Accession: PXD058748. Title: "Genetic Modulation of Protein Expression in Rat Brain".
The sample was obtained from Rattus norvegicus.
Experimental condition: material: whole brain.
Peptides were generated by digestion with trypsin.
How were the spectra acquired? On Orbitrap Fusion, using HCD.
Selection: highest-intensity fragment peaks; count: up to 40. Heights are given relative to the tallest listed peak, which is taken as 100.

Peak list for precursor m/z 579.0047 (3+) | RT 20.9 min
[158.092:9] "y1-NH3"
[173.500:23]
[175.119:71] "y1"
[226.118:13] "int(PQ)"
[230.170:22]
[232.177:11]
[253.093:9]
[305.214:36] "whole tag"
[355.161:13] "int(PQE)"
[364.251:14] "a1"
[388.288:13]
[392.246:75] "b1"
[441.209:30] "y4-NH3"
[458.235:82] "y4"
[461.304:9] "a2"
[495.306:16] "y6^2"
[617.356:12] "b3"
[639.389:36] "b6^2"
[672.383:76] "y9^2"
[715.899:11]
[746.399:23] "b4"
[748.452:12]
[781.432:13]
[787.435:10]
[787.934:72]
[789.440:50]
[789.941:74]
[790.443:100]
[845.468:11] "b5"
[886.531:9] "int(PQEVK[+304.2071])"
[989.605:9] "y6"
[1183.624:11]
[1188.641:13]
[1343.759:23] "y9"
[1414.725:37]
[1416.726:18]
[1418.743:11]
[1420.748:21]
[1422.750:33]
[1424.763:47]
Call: [+304.2071]-SPQEVK[+304.2071]PGER
Est. probability: 99%
Theoretical neutral mass: 1733.9921 Da
Error: +0.1 ppm
Intensity explained: 48%
Cleavages seen: 6 of 9
From protein: Disintegrin and metalloproteinase domain-containing protein 17 (Adam17, Q9Z1K9)
Residues: 287-296
Observed mass: 1733.992 Da
Stretches of unproven order: P2-Q3, P7-E9